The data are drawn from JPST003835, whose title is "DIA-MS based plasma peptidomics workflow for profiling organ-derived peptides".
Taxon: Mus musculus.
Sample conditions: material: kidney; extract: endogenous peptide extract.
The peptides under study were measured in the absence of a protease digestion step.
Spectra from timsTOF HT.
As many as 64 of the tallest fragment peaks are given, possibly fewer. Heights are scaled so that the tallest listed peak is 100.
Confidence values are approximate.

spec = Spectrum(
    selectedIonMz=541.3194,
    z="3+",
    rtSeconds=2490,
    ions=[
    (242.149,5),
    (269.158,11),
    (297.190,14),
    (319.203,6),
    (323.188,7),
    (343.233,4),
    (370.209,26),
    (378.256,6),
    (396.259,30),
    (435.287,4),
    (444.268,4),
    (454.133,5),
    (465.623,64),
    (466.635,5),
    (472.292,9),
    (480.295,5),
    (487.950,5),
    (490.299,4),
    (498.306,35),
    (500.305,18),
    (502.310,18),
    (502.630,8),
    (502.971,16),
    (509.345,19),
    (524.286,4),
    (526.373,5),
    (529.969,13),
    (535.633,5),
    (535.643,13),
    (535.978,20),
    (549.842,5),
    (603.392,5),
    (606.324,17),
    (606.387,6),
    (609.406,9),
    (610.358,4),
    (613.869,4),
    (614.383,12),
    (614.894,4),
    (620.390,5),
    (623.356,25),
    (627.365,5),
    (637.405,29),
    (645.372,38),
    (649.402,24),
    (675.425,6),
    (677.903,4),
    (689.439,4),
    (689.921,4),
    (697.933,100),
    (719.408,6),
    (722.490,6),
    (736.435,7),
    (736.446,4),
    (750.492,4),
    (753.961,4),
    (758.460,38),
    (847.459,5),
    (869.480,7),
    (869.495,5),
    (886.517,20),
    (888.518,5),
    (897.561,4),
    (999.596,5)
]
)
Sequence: (ac)-GQPAKVLQLFKTLH
Chance of being right: 99%
PTMs: acetylation on the N-terminus
Mass error: +0.7 ppm
Source protein: Complex III assembly factor LYRM7 (Lyrm7, Q9DA03)
Explained peaks: 242.15 = int LQ | 269.16 = y2 | 297.19 = int PAK | 323.19 = y5^2+ | 343.23 = int KTL | 370.21 = y3 | 396.26 = int PAKV | 465.62 = y12^3+ | 480.30 = y4-H2O | 498.31 = y4 | 500.31 = y8^2+ | 509.35 = int PAKVL | 524.29 = b5 | 535.64 = precursor-NH3^3+ | 535.98 = precursor-NH3^3+ M+1 | 549.84 = y9^2+ | 606.32 = b6-NH3 | 623.36 = b6 | 627.37 = y5-H2O | 637.41 = int PAKVLQ | 645.37 = y5 | 649.40 = y11^2+ | 697.93 = y12^2+ | 719.41 = b7-NH3 | 736.44 = b7 | 758.46 = y6 | 847.46 = b8-NH3 | 869.50 = y7-NH3 | 886.52 = y7 | 999.60 = y8